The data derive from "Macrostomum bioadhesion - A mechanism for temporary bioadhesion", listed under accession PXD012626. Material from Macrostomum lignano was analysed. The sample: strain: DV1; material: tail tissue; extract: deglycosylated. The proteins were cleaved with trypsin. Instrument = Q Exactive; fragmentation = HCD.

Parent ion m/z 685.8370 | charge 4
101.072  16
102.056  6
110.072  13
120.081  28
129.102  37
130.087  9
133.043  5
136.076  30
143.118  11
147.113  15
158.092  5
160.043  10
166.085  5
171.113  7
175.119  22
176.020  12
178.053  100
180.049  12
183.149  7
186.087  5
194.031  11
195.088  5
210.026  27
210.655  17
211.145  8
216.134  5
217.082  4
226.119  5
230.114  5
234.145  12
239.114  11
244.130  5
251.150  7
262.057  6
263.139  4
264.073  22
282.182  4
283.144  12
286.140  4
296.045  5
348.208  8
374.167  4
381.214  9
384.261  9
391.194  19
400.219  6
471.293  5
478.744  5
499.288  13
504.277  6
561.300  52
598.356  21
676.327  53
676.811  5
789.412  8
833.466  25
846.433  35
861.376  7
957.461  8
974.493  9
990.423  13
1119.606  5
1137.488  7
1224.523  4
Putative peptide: VDKGVVPLAGSHDEC[Carbamidomethyl]TTQGLDGLSER
Chance of being right: 0.90
Mods: carbamidomethylation on C15
Calculated mass: 2739.3134 Da
Error: +2.0 ppm
Cleavages seen: 12 of 25
Organism: Macrostomum lignano
Fragment annotation: 175.119: y1; 391.194: y3; 504.277: y4; 561.300: y5; 676.327: y6; 789.412: y7; 846.433: y8; 974.493: y9; 400.219: b4; 499.288: b5; 598.356: b6; 348.208: b7++; 158.092: y1-NH3; 374.167: y3-NH3; 244.130: y4-NH3++; 957.461: y9-NH3; 478.744: y9-H2O++; 471.293: a5; 282.182: PLA internal; 286.140: GLD internal; 384.261: KGVV internal; 101.072: imm Q; 102.056: imm E; 110.072: imm H; 133.043: imm C(cam)